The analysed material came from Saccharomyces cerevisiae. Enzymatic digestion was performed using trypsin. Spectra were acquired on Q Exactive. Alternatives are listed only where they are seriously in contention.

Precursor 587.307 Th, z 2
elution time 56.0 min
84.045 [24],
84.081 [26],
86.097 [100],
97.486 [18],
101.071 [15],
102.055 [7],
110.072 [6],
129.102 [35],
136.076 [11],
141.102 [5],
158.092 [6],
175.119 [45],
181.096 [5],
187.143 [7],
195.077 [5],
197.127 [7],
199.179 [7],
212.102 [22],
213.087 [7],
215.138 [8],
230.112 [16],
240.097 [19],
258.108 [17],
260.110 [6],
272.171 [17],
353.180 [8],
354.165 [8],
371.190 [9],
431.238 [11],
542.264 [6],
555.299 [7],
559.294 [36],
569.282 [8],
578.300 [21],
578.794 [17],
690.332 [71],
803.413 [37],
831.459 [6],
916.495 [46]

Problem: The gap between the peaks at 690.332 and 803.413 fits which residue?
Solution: Between the peaks lies a gap of 113.081, matching leucine or isoleucine (L/I), for which the residue mass is 113.084.

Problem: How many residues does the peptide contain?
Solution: Residues: 9.

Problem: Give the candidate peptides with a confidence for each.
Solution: QELLMQQQR
Estimated confidence: 0.99

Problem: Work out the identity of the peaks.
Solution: {"immonium L/I": 86.097, "y5": 690.332, "y7": 916.495, "y1": 175.119, "y6": 803.413, "y4": 559.294, "immonium E-H2O": 84.045, "precursor-H2O 2+": 578.300, "b2-H2O": 240.097, "b2": 258.108, "precursor-NH3 2+": 578.794, "a2": 230.112, "a1": 101.071, "y3": 431.238, "b3": 371.190, "b3-NH3": 354.165, "b3-H2O": 353.180, "immonium E": 102.055, "y1-NH3": 158.092, "y4-NH3": 542.264}

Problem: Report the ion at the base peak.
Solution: m/z 86.097 = immonium L/I; the immonium ion of leucine or isoleucine.

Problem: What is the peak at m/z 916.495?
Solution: The ion y7 accounts for m/z 916.495: the last 7 residues (LLMQQQR), charge 1+.